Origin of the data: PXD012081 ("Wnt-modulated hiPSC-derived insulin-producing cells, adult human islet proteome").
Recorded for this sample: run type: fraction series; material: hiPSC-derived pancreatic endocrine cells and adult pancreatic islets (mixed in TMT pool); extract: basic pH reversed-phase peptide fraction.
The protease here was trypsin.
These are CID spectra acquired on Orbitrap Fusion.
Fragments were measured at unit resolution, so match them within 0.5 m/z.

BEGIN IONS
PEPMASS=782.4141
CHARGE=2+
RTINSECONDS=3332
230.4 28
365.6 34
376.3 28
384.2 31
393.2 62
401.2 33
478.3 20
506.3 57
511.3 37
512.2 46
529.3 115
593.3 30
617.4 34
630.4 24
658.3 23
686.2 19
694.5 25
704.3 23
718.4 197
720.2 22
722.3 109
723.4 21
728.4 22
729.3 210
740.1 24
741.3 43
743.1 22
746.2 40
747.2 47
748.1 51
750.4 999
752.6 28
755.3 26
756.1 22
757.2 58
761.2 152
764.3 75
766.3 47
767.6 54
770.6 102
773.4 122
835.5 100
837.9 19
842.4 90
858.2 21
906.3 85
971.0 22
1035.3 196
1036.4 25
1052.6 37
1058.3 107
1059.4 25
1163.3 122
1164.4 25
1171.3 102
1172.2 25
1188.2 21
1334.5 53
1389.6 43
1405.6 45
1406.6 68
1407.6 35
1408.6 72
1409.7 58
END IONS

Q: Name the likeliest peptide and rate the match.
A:
#1 [+229.1629]-YLSELAEQPER (prob. 99%)

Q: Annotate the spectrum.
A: y3+ +PER = 401.2; y4+ +Q = 529.3; y5+ +E = 658.3; y6+ +A = 729.3; y7+ +L = 842.4; y9+ +SE = 1058.3; y10+ +L = 1171.3; b1+ +[+229.1629]-Y = 393.2; b2+ +L = 506.3; b3+ +S = 593.3; b4+ +E = 722.3; b5+ +L = 835.5; b6+ +A = 906.3; b7+ +E = 1035.3; b8+ +Q = 1163.3; b10+ +PE = 1389.6; y3-NH3+ = 384.2; y4-H2O+ = 511.3; y4-NH3+ = 512.2; b4-H2O+ = 704.3; a2+ = 478.3; prec-H2O++ = 773.4; b4+ iso1 = 723.4; b7+ iso1 = 1036.4; y9+ iso1 = 1059.4; b8+ iso1 = 1164.4; y10+ iso1 = 1172.2